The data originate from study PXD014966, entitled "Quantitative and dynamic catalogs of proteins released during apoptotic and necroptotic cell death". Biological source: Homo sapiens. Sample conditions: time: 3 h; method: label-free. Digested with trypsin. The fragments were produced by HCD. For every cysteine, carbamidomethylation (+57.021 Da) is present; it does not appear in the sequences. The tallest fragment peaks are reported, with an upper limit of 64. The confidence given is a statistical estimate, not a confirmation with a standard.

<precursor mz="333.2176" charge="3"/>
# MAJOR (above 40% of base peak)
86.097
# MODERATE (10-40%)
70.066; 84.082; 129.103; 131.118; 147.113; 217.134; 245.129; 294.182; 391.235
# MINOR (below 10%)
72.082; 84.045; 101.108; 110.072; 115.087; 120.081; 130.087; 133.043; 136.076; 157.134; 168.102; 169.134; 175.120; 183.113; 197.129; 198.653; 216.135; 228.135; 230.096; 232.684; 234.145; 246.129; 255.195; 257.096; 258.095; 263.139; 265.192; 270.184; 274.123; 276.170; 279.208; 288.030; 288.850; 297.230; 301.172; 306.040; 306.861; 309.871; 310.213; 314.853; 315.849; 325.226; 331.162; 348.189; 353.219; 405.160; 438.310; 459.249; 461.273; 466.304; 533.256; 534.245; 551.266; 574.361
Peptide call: VKPVLLNSK [confident, 99%]
Modified residues: none
Chemical formula: C46H84N12O12
Explained intensity: 47%
Bonds covered: 6 of 8
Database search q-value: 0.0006
Observed mass: 996.631 Da
Interpreted peaks: 86.097 [Imm-L/I], 147.113 [y1], 129.103 [y1-H2O], 70.066 [Imm-P], 84.082 [Imm-K-NH3], 130.087 [y1-NH3], 72.082 [Imm-V], 348.189 [y3], 234.145 [y2], 461.273 [y4], 331.162 [y3-NH3], 310.213 [int. PVL], 297.230 [a3], 101.108 [Imm-K], 216.135 [y2-H2O], 574.361 [y5], 325.226 [b3], 438.310 [int. KPVL]